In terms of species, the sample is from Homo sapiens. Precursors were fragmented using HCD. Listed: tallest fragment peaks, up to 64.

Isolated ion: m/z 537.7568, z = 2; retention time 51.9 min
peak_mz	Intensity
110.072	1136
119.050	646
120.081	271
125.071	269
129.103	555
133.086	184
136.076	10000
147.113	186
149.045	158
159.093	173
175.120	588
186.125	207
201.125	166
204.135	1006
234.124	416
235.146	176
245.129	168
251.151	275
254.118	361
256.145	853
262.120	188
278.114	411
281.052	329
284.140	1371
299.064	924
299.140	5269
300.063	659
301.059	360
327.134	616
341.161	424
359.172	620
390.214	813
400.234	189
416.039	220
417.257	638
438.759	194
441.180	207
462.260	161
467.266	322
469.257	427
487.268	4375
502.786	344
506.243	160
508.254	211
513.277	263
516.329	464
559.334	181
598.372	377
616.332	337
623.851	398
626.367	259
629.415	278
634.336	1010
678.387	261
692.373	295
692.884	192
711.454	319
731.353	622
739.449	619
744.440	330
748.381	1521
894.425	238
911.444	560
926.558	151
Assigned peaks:
120.08,imm. F
129.10,y(1)-H2O
136.08,imm. Y
147.11,y(1)
159.09,imm. W
186.13,y(2)-H2O
204.14,y(2)
234.12,internal-NF-CO
245.13,internal-FP
256.15,internal-PW-CO
262.12,internal-NF
278.11,internal-YN
284.14,internal-PW
299.14,a(2)
327.13,b(2)
341.16,internal-PWG
359.17,internal-NFP
390.21,y(3)
441.18,b(3)
469.26,y(4)-H2O
487.27,y(4)
634.34,y(5)
731.35,y(6)-NH3
748.38,y(6)
894.43,y(7)-NH3
911.44,y(7)
Candidate: YYNFPWGK
Assignment confidence: near certain, 99%
Runners-up: none
Mods: none | Formula: C55H67N11O12 | Theoretical neutral mass: 1073.4971 Da | Precursor mass error: +1.8 ppm | Explained intensity: 71% | Protein: DNA polymerase subunit gamma-2 (POLG2, Q9UHN1)